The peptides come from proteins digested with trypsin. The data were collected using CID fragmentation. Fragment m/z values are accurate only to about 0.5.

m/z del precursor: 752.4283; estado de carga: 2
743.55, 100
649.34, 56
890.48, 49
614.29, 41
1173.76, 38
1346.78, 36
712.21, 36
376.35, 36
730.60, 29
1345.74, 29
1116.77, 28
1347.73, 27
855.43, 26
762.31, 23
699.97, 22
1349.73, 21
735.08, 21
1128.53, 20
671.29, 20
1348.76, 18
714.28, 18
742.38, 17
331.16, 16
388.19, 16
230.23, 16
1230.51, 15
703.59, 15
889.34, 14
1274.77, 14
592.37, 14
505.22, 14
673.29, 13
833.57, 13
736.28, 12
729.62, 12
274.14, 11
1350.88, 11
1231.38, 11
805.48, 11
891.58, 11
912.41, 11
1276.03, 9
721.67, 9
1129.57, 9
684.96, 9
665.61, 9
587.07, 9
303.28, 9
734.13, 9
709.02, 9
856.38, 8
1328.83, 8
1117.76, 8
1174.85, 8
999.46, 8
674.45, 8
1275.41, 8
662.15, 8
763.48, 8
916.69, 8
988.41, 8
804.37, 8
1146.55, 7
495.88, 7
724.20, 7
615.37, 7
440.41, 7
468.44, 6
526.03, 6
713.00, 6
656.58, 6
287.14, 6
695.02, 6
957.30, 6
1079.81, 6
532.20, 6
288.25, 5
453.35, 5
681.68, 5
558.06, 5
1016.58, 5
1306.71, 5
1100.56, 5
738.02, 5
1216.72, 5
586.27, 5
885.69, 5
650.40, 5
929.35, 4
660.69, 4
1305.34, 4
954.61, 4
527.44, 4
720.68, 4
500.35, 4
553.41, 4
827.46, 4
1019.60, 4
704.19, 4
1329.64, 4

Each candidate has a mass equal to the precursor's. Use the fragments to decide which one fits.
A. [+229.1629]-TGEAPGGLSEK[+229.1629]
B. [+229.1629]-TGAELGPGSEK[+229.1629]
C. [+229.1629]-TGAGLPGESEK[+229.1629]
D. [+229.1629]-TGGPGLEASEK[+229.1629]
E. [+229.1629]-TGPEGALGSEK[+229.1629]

E, that is, [+229.1629]-TGPEGALGSEK[+229.1629]. Matched b and y ions stand at 15 for A, 14 for B, 13 for C, 13 for D and 20 for E.

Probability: 99%
Peak labels: 376.35 -> y1, 505.22 -> y2, 592.37 -> y3, 649.34 -> y4, 762.31 -> y5, 833.57 -> y6, 890.48 -> y7, 1019.60 -> y8, 1173.76 -> y10, 331.16 -> b1, 388.19 -> b2, 614.29 -> b4, 671.29 -> b5, 742.38 -> b6, 855.43 -> b7, 912.41 -> b8, 999.46 -> b9, 1128.53 -> b10, 303.28 -> a1, 586.27 -> a4, 827.46 -> a7, 1100.56 -> a10, 743.55 -> p-H2O++, 615.37 -> b4 iso1, 650.40 -> y4 iso1, 763.48 -> y5 iso1, 856.38 -> b7 iso1, 891.58 -> y7 iso1, 1129.57 -> b10 iso1, 1174.85 -> y10 iso1